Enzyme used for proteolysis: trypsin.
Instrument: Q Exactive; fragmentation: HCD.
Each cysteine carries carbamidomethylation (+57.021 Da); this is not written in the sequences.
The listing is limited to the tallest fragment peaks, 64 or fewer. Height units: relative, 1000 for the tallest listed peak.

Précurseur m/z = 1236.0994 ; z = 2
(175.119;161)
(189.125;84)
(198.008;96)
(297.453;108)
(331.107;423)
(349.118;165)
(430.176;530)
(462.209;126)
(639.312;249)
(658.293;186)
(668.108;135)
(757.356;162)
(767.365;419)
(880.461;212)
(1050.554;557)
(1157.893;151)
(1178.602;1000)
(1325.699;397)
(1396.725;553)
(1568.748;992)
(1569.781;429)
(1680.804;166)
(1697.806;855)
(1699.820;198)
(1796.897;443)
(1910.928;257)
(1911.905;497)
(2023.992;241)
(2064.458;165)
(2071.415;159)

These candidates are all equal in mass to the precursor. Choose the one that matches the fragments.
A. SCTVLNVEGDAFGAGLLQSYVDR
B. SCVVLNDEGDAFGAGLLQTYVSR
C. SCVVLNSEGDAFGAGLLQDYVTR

Best fit: A
Matching b and y ions: 14 for A, 1 for B and 1 for C.

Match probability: 99%
Annotation: 175.119: y1, 331.107: b3-18, 349.118: b3, 430.176: b4-18, 639.312: y5, 658.293: b6-17, 757.356: b7-17, 767.365: y6, 880.461: y7, 1050.554: y9, 1178.602: y11, 1325.699: y12, 1396.725: y13, 1568.748: y15, 1680.804: y16-17, 1697.806: y16, 1796.897: y17, 1910.928: y18, 2023.992: y19